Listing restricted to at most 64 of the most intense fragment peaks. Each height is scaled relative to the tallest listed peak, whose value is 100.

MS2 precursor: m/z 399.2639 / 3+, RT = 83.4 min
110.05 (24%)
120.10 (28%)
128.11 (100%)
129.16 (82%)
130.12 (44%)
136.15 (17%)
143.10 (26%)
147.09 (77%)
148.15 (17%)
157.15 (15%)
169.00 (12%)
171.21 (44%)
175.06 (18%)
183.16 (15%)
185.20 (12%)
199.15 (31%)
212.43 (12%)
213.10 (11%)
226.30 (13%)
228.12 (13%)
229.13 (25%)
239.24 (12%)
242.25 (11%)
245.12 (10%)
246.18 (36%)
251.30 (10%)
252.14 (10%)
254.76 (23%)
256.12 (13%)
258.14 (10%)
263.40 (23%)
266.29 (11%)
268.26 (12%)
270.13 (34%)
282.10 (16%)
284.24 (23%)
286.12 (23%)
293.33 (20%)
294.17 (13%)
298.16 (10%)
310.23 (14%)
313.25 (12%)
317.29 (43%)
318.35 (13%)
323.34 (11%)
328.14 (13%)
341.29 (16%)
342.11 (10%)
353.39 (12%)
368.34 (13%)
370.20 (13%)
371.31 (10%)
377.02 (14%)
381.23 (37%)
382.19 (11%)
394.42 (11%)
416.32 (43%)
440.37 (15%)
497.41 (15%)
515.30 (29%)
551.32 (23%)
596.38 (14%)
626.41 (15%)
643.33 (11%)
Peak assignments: y1 +K 147.09, y2 +V 246.18, y3 +A 317.29, y4 +V 416.32, y5 +V 515.30, y6 +Q 643.33, b2 +(+42.01)-LK 284.24, b6++ 341.29, y2-NH3 229.13, a1 128.11, b4 or b8++ 440.37
Call: (+42.01)-LKVGLQVVAVK (good, 85%) / other (speculative, 15%)
Chemical formula: C56H102N14O14
Calculated monoisotopic mass: 1194.7700 Da
Backbone bonds with an ion: 7 of 10
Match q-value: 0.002
Precursor neutral mass: 1194.770 Da
Residues the ladder does not order: L1-K2, V3-L5

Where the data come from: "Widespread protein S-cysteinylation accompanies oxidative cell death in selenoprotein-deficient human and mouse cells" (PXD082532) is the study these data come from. The study covers Homo sapiens and Mus musculus. Experimental condition: extract: in-gel tryptic digest. Digestion: trypsin. Instrument: Orbitrap Fusion Lumos (fragmentation by HCD). Fragment masses are of low resolution, good to about 0.5 m/z.